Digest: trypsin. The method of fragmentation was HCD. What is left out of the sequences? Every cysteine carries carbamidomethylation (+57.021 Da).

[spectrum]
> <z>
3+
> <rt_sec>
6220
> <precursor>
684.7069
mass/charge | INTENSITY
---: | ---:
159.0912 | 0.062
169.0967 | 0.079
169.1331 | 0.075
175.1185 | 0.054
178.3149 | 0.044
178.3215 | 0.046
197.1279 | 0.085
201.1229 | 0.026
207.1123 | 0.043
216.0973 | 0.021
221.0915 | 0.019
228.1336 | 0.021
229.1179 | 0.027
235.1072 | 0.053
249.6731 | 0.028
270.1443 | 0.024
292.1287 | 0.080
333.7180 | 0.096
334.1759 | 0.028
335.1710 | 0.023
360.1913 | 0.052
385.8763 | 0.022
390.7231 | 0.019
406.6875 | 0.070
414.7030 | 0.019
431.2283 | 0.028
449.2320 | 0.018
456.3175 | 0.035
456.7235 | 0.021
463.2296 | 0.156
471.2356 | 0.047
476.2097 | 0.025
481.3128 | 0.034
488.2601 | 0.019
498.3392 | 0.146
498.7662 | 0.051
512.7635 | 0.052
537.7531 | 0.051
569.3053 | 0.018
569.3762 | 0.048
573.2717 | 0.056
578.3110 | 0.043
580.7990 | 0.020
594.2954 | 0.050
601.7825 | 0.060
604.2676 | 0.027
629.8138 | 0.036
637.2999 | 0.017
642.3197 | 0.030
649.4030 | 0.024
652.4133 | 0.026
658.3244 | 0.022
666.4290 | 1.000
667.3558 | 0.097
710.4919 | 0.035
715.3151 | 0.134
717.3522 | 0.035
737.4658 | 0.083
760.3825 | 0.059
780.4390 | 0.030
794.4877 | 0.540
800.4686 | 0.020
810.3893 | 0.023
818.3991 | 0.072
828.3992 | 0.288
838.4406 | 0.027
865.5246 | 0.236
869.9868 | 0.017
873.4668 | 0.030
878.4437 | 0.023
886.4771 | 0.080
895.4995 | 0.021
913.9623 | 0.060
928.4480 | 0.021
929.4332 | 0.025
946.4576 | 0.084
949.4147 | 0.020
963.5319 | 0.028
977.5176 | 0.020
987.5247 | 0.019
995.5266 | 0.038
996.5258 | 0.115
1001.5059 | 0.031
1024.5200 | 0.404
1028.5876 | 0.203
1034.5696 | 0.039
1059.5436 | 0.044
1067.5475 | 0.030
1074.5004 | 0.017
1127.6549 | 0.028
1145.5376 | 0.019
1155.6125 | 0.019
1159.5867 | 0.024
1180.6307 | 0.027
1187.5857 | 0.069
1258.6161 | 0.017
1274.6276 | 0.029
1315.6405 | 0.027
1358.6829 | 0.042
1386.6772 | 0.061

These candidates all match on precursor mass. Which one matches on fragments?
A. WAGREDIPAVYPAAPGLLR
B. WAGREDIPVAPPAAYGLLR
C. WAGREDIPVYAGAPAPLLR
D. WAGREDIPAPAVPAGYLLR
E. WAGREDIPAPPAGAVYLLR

The peptide is WAGREDIPVYAGAPAPLLR (C). Matching b and y ions: 9 for A, 9 for B, 24 for C, 6 for D and 6 for E.

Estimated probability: 99%
Peak labels: 159.0912 imm(W), 169.0967 internal AP, 169.1331 internal PV-28, 175.1185 y(1), 197.1279 internal PV, 201.1229 internal DI-28, 207.1123 internal YA-28, 229.1179 internal DI, 235.1072 internal YA, 249.6731 y(4)^2, 292.1287 internal YAG, 333.7180 y(6)^2, 334.1759 internal VYA, 360.1913 internal PVY, 414.7030 b(7)^2, 431.2283 internal PVYA, 463.2296 b(8)^2, 481.3128 y(4)-17, 498.3392 y(4), 512.7635 b(9)^2, 569.3762 y(5), 594.2954 b(10)^2, 629.8138 b(11)^2, 649.4030 y(6)-17, 658.3244 b(12)^2, 666.4290 y(6), 715.3151 b(6), 737.4658 y(7), 794.4877 y(8), 810.3893 b(7)-18, 828.3992 b(7), 865.5246 y(9), 996.5258 a(9), 1024.5200 b(9), 1028.5876 y(10), 1127.6549 y(11), 1159.5867 a(10), 1187.5857 b(10), 1258.6161 b(11), 1315.6405 b(12), 1358.6829 a(13), 1386.6772 b(13)